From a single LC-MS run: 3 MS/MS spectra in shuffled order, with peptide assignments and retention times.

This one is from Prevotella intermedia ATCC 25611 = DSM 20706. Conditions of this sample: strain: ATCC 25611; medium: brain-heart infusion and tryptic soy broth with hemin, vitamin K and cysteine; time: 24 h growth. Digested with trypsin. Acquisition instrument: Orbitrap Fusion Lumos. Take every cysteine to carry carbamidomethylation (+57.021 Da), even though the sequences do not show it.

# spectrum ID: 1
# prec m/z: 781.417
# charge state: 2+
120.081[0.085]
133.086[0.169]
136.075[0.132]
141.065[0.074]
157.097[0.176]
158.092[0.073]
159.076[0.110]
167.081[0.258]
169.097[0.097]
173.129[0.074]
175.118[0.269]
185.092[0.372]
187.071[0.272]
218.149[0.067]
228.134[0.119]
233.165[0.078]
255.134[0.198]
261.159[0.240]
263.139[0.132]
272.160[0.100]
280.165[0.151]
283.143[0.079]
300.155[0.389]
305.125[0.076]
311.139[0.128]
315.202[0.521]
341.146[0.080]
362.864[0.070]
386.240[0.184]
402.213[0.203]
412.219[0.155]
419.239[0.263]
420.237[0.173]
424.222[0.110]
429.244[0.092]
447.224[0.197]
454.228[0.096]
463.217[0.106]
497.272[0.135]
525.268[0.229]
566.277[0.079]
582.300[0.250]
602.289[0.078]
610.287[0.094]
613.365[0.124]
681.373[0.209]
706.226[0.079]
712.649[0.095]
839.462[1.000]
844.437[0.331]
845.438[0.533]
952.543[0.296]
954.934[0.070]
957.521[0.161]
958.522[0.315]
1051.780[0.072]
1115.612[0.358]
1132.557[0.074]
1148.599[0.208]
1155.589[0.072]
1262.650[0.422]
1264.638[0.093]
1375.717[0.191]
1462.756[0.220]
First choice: N(+0.98)ALFYLPENLAPAK
Confidence in the match: 98%
Explained peaks: 120.081 -> imm F | 136.075 -> imm Y | 159.076 -> a2 | 187.071 -> b2 | 218.149 -> y2 | 272.160 -> a3 | 300.155 -> b3 | 315.202 -> y3 | 341.146 -> internal PEN | 386.240 -> y4 | 420.237 -> y8^2+ | 424.222 -> internal LFY | 447.224 -> b4 | 454.228 -> internal LPEN | 525.268 -> internal PENLA | 610.287 -> b5 | 613.365 -> y6 | 839.462 -> y8 | 952.543 -> y9 | 1115.612 -> y10
RT (min): 55.5

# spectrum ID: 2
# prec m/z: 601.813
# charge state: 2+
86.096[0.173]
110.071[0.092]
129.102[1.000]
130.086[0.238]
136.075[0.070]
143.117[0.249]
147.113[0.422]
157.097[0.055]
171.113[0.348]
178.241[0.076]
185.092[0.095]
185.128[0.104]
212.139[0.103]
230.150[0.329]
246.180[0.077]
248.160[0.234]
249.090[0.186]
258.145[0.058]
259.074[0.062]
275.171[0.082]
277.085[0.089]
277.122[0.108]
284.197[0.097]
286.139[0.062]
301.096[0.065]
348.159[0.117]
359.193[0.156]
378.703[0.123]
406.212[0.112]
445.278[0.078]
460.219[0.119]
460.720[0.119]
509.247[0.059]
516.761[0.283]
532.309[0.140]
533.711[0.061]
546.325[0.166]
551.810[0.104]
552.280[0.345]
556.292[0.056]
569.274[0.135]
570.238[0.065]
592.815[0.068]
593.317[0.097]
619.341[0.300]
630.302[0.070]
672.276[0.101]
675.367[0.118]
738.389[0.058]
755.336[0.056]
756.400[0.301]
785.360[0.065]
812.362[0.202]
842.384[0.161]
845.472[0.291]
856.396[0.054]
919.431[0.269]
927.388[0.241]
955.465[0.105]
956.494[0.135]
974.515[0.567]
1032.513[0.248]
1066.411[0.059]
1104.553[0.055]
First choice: VALM(+31.99)HSGNLTK
Confidence in the match: 90%
Explained peaks: 86.096 -> imm L/I | 110.071 -> imm H | 129.102 -> y1-H2O | 130.086 -> y1-NH3 | 143.117 -> a2 | 147.113 -> y1 | 171.113 -> b2 | 185.128 -> internal AL | 230.150 -> y2-H2O | 248.160 -> y2 | 258.145 -> y5-NH3^2+ | 277.122 -> internal LM(+31.99) | 284.197 -> b3 | 301.096 -> internal M(+31.99)H | 348.159 -> internal ALM(+31.99) | 378.703 -> y7^2+ | 460.219 -> y8^2+ | 460.720 -> y8^2+ isotope | 516.761 -> y9^2+ | 532.309 -> y5 | 552.280 -> y10^2+ | 592.815 -> precursor-H2O^2+ | 593.317 -> precursor-H2O^2+ isotope | 619.341 -> y6 | 738.389 -> y7-H2O | 756.400 -> y7 | 842.384 -> b8 | 919.431 -> y8 | 955.465 -> b9 | 1032.513 -> y9
RT (min): 22.3

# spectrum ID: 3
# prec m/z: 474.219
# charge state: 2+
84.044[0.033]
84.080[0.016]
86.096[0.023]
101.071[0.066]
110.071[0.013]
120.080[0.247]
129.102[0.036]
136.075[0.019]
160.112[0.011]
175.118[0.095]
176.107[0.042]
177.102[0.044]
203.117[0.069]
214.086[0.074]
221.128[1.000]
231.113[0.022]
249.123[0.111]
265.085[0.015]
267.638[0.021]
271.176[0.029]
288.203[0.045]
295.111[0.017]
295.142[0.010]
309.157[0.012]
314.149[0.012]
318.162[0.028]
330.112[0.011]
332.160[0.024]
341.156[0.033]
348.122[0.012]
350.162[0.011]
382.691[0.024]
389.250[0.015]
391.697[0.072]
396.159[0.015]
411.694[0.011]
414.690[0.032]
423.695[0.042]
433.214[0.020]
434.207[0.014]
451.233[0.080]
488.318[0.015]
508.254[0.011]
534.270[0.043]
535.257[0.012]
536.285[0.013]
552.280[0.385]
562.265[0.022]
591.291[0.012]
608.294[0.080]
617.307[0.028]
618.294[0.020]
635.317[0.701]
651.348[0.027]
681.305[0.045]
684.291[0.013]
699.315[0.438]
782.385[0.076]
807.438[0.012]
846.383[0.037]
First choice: TFM(+15.99)TM(+31.99)IR
Confidence in the match: 90%
Explained peaks: 86.096 -> imm L/I | 120.080 -> imm F | 175.118 -> y1 | 221.128 -> a2 | 231.113 -> b2-H2O | 249.123 -> b2 | 265.085 -> internal TM(+31.99) | 267.638 -> y4-H2O^2+ | 271.176 -> y2-NH3 | 288.203 -> y2 | 295.111 -> internal FM(+15.99) | 318.162 -> y5-CH4SO^2+ | 332.160 -> b3-CH4SO | 341.156 -> y5-H2O^2+ | 350.162 -> y5^2+ | 391.697 -> y6-CH4SO^2+ | 396.159 -> b3 | 414.690 -> y6-H2O^2+ | 423.695 -> y6^2+ | 434.207 -> y3-NH3 | 451.233 -> y3 | 534.270 -> y4-H2O | 535.257 -> y4-NH3 | 552.280 -> y4 | 635.317 -> y5-CH4SO | 681.305 -> y5-H2O | 699.315 -> y5 | 782.385 -> y6-CH4SO | 846.383 -> y6
RT (min): 26.3